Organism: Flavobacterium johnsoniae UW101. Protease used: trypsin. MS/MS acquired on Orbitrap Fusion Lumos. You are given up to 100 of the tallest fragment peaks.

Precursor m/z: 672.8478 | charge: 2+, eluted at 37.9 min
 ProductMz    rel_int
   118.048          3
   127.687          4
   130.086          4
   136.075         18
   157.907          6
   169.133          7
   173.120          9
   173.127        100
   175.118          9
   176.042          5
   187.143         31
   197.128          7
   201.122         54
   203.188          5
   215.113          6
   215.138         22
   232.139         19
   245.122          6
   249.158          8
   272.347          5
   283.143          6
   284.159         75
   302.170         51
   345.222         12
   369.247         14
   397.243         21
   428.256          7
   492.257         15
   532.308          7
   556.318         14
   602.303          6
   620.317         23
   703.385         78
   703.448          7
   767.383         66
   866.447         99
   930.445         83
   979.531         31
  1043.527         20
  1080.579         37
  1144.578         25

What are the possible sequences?
SLTLYFQM[+15.9949]IGR (0.99)

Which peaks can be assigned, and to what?
136.075 (imm Y), 173.127 (a2), 175.118 (y1), 187.143 (LT-CO internal), 197.128 (LT-H2O internal), 201.122 (b2), 215.113 (y2-NH3), 215.138 (LT internal), 232.139 (y2), 284.159 (b3-H2O), 302.170 (b3), 345.222 (y3), 397.243 (b4-H2O), 428.256 (y4-CH4SO), 492.257 (y4), 556.318 (y5-CH4SO), 620.317 (y5), 703.385 (y6-CH4SO), 767.383 (y6), 866.447 (y7-CH4SO), 930.445 (y7), 979.531 (y8-CH4SO), 1043.527 (y8), 1080.579 (y9-CH4SO), 1144.578 (y9)

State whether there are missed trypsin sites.
It has none.

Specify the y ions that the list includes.
y1, y2, y3, y4, y5, y6, y7, y8 and y9.

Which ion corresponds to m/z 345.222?
m/z: 345.222 | Ion: y3 | Description: the last 3 residues (IGR), charge 1+